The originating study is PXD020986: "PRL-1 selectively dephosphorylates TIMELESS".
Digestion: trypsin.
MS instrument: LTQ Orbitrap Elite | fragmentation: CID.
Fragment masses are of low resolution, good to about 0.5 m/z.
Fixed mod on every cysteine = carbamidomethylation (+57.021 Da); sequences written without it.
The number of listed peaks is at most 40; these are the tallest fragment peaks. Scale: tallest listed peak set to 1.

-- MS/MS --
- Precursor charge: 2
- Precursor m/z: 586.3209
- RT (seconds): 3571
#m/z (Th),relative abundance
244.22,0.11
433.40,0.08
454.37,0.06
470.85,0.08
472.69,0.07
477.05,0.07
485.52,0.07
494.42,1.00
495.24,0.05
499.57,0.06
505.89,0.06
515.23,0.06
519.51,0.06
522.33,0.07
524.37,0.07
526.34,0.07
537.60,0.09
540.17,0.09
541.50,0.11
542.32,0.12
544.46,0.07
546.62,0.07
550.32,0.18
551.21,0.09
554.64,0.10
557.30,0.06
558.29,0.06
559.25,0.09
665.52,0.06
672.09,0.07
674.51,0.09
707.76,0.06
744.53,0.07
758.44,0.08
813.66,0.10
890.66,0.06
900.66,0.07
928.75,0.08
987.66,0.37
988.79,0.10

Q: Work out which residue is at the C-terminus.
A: Lysine (K)

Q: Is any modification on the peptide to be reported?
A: None.

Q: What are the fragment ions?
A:
244.22 → y2+ +PK
674.51 → y6+
890.66 → y8+ +SE
987.66 → y9+ +P
494.42 → y9++
758.44 → b7+
544.46 → y5-NH3+
988.79 → y9+ iso1

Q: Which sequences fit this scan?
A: PSPSEIFAVPK [high, 99%]

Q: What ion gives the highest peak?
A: It is y9++ at m/z 494.42: the last 9 residues (PSEIFAVPK), charge 2+.

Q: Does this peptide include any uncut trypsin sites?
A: None present.